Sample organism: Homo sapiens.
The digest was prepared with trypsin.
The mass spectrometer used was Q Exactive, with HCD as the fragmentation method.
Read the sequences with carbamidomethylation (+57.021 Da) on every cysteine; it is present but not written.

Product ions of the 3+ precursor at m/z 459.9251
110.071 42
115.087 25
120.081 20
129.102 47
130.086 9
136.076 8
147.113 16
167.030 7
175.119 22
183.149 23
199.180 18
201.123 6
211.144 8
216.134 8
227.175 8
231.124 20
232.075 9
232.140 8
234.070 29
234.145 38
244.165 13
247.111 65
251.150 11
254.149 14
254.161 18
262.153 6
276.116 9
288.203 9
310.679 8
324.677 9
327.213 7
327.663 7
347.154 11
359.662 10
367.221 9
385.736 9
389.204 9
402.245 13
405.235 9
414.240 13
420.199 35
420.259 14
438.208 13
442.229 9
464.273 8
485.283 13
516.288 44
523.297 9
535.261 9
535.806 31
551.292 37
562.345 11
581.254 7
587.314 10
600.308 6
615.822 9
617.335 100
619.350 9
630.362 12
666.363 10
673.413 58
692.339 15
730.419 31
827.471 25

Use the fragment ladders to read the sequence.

The precursor ion (m/z 459.9251, charge 3+) has a neutral mass of 1376.753 Da.

y ions: C-terminus first, starting mass water plus a proton (19.018):
y1 175.119: +156.101 = R
y2 288.203: +113.084 = L/I
y3 402.245: +114.042 = N
y4 516.288: +114.043 = N
y5 617.335: +101.047 = T
y6 730.419: +113.084 = L/I
y7 827.471: +97.052 = P
Spacing between the final y ion and MH+: 550.29 = a stretch that the mass alone does not identify

b series, N-terminal residue first, counted from a proton (1.007):
b? 438.208: +437.201 = a stretch that the mass alone does not identify
b? 551.292: +113.084 = L/I

Together the steps give <gap 437.201>LPLTNNLR, with each open stretch written as its mass. I and L are not distinguished.

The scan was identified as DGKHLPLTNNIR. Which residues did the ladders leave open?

Gap 437.201 -> DGKH (437.202)
Total: 1376.752 Da calculated, 1376.753 Da from the precursor.

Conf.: almost certain
Assignments:
m/z 110.071: immonium H
m/z 175.119: y1
m/z 288.203: y2
m/z 324.677: b6^2
m/z 402.245: y3
m/z 405.235: y7-18^2
m/z 414.240: y7^2
m/z 420.199: b4-18
m/z 438.208: b4
m/z 516.288: y4
m/z 523.297: a5
m/z 551.292: b5
m/z 600.308: y5-17
m/z 617.335: y5
m/z 730.419: y6
m/z 827.471: y7